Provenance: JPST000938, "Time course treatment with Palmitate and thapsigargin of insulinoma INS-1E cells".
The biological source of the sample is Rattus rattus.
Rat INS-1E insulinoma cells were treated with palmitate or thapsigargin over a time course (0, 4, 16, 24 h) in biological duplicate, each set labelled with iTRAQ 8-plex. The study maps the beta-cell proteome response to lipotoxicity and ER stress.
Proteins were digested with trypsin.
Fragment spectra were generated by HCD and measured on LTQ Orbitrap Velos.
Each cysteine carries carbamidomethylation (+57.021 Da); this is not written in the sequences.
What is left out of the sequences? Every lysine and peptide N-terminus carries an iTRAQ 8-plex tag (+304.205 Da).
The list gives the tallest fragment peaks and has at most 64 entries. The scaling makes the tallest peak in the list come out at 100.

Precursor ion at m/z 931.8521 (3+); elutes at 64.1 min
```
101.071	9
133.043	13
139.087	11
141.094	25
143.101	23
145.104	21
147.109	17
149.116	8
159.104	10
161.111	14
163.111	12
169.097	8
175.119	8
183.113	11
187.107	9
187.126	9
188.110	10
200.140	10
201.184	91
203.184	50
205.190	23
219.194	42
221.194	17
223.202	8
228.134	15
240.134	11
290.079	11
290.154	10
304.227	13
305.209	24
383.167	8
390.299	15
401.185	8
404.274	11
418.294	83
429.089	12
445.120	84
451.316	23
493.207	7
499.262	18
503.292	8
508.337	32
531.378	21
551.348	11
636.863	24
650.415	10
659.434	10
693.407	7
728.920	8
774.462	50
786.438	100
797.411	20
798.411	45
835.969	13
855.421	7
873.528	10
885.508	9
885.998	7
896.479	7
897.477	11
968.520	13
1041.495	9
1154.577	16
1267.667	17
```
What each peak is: 451.32 is y1+; 508.34 is y2+; 797.41 is y4+; 896.48 is y5+; 418.29 is b1+; 531.38 is b2+; 659.43 is b3+; 774.46 is b4+; 873.53 is b5+; 636.86 is b8++; 693.41 is b9++; 728.92 is b10++; 786.44 is b11++; 835.97 is b12++; 885.51 is b13++; 390.30 is a1+; 499.26 is int(QDVR); 101.07 is imm Q; 133.04 is imm C(cam); 305.21 is intact tag; 886.00 is b13++ 13C
Suggested sequence: LLQDVRQDLADVVQVCEGK [firm]
Chemical formula: C106[13C]14H205N33[15N]2O38S
Monoisotopic mass: 2792.5316 Da
Precursor mass error: +1.0 ppm
Bonds covered: 15 of 18
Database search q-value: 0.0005